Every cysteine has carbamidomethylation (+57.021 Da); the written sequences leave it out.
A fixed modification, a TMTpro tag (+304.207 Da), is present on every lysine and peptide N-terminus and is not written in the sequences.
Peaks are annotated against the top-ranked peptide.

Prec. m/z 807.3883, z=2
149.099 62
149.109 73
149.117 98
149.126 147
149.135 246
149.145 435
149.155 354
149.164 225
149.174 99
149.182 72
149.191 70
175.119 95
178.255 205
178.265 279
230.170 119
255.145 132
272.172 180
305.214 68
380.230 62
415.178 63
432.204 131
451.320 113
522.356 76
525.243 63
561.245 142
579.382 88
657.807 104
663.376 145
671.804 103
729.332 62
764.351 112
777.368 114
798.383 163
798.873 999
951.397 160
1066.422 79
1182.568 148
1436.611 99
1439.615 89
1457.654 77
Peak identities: {"798.873": "parent-17^2+", "272.172": "y2", "798.383": "parent-18^2+", "951.397": "y7", "1182.568": "b7", "663.376": "b3", "561.245": "y4", "255.145": "y2-17", "432.204": "y3", "671.804": "b8^2+", "175.119": "y1", "1066.422": "y8", "305.214": "whole tag", "415.178": "y3-17"}
Assignment: SRDFNEECPR
Match confidence: 99%
Modifications: only the fixed ones
Chemical formula: C60[13C]7H105N19[15N]2O23S
Monoisotopic mass: 1612.7588 Da
Bond coverage: 6 of 9
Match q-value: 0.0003
Residues the ladder does not order: S1-R2, F4-E6

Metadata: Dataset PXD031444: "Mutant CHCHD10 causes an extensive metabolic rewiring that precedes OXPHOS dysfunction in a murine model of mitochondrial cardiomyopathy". Organism: Mus musculus. The sample: material: heart. The protein sample was treated with trypsin for digestion. How were the spectra acquired? On Orbitrap Fusion Lumos, using HCD.